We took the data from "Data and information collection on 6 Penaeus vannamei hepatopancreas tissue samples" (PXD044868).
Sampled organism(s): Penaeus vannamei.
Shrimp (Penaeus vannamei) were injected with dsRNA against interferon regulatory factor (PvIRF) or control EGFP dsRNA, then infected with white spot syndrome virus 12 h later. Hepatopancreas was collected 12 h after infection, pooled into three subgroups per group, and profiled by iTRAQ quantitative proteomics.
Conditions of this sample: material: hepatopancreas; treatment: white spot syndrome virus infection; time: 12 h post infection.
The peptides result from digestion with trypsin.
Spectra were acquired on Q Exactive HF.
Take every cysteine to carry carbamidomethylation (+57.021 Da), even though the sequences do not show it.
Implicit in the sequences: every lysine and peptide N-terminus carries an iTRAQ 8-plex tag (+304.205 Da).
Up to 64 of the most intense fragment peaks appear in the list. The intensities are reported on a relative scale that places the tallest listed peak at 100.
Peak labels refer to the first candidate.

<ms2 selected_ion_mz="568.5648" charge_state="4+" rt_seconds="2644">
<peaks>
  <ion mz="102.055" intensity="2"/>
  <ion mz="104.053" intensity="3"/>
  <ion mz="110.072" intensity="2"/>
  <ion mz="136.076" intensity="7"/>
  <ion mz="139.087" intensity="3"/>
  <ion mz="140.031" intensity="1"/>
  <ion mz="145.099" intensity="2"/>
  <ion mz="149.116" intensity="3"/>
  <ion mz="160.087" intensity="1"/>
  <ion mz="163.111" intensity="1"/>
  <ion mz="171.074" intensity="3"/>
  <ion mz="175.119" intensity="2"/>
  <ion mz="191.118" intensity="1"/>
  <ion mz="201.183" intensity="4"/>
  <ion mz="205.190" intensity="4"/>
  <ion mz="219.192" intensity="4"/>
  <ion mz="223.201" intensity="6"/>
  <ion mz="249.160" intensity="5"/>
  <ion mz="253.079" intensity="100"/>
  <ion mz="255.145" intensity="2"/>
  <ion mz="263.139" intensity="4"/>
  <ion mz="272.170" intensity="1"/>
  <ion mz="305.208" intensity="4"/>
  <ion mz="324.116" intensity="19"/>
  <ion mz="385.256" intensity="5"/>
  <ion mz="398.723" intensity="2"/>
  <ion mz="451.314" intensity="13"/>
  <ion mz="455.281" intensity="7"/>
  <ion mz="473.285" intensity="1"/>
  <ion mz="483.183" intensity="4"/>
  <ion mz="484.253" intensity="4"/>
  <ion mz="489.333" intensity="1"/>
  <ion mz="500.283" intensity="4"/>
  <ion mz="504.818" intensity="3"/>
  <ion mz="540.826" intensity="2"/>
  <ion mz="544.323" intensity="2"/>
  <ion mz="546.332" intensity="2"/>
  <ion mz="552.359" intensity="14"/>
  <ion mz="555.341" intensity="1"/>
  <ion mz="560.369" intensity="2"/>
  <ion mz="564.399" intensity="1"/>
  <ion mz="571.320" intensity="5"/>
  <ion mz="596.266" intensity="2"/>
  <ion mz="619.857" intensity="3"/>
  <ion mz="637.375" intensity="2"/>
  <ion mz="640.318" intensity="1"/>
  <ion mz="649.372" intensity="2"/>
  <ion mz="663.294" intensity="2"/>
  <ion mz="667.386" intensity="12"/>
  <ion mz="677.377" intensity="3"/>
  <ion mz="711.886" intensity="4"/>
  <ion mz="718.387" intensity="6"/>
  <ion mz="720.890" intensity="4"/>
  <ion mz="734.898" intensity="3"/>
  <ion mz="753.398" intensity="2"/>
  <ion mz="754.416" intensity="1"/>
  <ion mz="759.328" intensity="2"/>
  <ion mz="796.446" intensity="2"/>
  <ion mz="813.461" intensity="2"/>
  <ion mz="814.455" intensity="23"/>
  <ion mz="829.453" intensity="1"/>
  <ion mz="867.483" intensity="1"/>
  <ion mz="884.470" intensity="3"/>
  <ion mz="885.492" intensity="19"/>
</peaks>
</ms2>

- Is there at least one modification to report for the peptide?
  Affirmative: deamidation on N7.

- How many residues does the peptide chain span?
  15 residues long.

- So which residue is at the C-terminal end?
  R, that is, arginine.

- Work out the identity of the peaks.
  y1 +R (175.119) | y2 +P (272.170) | y3 +L (385.256) | y4 +D (500.283) | y5 +A (571.320) | y6 +F (718.387) | b3++ +GKD (455.281) | b4++ +V (504.818) | b5++ +T (555.341) | b6++ +E (619.857) | b7++ +N(+0.98) (677.377) | b8++ +S (720.890) | y2-NH3 (255.145) | y7-H2O (813.461) | y7-NH3 (814.455) | b5-H2O++ (546.332) | b8-H2O++ (711.886) | immonium E (102.055)

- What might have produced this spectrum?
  {"GKDVTEN(+0.98)SIFADLPR": "95%"}